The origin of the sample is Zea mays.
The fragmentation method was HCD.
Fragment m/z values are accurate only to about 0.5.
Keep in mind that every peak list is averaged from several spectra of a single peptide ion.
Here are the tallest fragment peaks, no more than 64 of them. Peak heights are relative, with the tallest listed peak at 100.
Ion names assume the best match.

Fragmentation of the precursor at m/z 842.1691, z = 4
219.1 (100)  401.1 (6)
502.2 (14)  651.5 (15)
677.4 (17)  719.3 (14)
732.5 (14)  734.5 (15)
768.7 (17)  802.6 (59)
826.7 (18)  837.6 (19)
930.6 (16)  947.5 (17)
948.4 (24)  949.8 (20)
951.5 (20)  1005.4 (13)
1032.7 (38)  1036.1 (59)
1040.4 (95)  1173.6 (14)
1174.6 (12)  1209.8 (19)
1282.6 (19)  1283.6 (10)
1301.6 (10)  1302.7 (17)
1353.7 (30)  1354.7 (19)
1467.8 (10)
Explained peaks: 947.5 (y8+), 1282.6 (y11+), 1353.7 (y12+), 677.4 (y12++), 802.6 (y14++), 1032.7 (y18++), 1040.4 (y28+++), 1173.6 (b11+), 1302.7 (b12+), 930.6 (y8-NH3+), 219.1 (a2+), 768.7 (b14++ or b21+++), 1174.6 (b11+ isotope), 1283.6 (y11+ isotope), 1354.7 (y12+ isotope)
Sequences that fit:
- FVLSAGHGC(+57.02)MLQ(+0.98)YALLHLAGYDSVKEEDLK (high, 90%)
Formula: C151H233N37O46S2 | Source protein: Transketolase, chloroplastic (Q7SIC9) | Protein positions: 72-101 | Species: Zea mays